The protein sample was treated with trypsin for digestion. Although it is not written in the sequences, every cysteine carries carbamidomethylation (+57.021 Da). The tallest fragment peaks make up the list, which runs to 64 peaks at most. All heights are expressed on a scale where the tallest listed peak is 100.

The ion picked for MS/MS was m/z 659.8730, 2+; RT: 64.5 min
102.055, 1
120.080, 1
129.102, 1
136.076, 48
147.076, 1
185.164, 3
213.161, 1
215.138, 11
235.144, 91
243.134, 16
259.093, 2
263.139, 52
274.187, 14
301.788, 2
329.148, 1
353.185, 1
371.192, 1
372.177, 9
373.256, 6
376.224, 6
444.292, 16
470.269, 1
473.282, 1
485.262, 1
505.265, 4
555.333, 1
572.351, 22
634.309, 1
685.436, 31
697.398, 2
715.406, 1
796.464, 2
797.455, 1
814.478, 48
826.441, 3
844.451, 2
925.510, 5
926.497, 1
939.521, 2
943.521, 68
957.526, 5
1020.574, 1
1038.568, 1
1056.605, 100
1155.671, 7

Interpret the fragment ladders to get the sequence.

The precursor at m/z 659.8730, charge 2+, has a neutral mass of 1317.731 Da.

Reading from the C-terminal end, the y series starts at water plus a proton (19.018):
y2 274.187: +255.169 = a gap that fits R + V (order open)
y3 373.256: +99.069 = V
y4 444.292: +71.036 = A
y5 572.351: +128.059 = Q
y6 685.436: +113.085 = L/I
y7 814.478: +129.042 = E
y8 943.521: +129.043 = E
y9 1056.605: +113.084 = L/I
y10 1155.671: +99.066 = V
How far from the last y ion to MH+? 163.07 = Y

b series, N-terminal residue first, counted from a proton (1.007):
b2 263.139: +262.132 = a gap that fits V + Y (order open)
b3 376.224: +113.085 = L/I
b4 505.265: +129.041 = E
b5 634.309: +129.044 = E

Combined: YVLEELQAV<gap 255.169>. These steps give only the mass of each gap. Any L could be I.

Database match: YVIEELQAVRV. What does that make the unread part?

255.169 Da is RV, whose residues add up to 255.170.
Whole peptide: calculated 1317.729 Da, measured 1317.731.

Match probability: 0.99
Assigned peaks:
imm(E): 102.055
imm(Y): 136.076
int VI-CO: 185.164
int VI: 213.161
int IE-CO: 215.138
a2+: 235.144
int IE: 243.134
int EE: 259.093
b2+: 263.139
y2+: 274.187
int ELQ-H2O: 353.185
int ELQ: 371.192
int IEE: 372.177
y3+: 373.256
b3+: 376.224
y4+: 444.292
int IEEL: 485.262
b4+: 505.265
y5+: 572.351
b5+: 634.309
y6+: 685.436
y7-H2O+: 796.464
y7-NH3+: 797.455
y7+: 814.478
y8-H2O+: 925.510
y8-NH3+: 926.497
y8+: 943.521
y9+: 1056.605
y10+: 1155.671